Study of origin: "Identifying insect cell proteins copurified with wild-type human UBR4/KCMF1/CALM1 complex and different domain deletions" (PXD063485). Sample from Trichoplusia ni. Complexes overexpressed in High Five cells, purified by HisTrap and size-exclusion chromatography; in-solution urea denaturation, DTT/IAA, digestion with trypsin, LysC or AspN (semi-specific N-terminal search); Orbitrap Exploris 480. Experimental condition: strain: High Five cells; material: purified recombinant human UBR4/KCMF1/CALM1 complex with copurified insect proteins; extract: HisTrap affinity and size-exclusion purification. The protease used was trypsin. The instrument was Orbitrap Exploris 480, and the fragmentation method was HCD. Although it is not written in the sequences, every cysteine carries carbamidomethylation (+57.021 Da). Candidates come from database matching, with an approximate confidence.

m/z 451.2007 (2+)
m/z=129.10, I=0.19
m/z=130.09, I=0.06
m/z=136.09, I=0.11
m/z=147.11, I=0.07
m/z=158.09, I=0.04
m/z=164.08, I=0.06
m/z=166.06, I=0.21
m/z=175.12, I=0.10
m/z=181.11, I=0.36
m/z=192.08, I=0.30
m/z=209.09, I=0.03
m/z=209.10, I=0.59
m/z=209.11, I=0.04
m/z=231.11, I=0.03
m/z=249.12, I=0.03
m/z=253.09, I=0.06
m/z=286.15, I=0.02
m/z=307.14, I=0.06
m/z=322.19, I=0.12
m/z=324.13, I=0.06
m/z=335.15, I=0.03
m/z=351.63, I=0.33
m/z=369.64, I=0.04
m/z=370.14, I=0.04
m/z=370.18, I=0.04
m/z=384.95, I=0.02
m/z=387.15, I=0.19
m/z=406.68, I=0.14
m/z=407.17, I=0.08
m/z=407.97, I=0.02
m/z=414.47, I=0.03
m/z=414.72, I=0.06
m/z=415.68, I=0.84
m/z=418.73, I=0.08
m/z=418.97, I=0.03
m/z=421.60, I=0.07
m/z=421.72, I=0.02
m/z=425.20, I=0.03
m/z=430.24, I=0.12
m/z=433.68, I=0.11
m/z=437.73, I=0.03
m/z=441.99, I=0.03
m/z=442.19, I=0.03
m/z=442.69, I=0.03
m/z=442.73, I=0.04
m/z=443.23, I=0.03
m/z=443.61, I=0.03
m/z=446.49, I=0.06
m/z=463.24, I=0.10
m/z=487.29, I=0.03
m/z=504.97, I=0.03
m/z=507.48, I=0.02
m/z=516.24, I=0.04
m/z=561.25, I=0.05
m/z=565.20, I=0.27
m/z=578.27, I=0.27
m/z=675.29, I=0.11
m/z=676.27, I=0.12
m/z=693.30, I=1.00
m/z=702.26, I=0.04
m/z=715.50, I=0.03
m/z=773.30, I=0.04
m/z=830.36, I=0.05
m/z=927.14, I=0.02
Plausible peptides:
1. AHDDRCK (99%)
Elemental formula: C34H56N14O13S; Calculated monoisotopic mass: 900.3872 Da; Mass error: -0.4 ppm; Matched intensity: 58%; Bond coverage: 6 of 6; Taxon: Trichoplusia ni; Observed mass: 900.387 Da; Cleavage: one end was not made by the enzyme
Peak labels: {"147.11": "y1", "307.14": "y2", "463.24": "y3", "578.27": "y4", "693.30": "y5", "830.36": "y6", "415.68": "y6²⁺", "209.10": "b2", "324.13": "b3", "129.10": "y1-H2O", "130.09": "y1-NH3", "561.25": "y4-NH3", "675.29": "y5-H2O", "676.27": "y5-NH3", "406.68": "y6-H2O²⁺", "407.17": "y6-NH3²⁺", "369.64": "b6-NH3²⁺", "181.11": "a2", "442.19": "parent-H2O²⁺", "442.69": "parent-NH3²⁺", "253.09": "int(HD)"}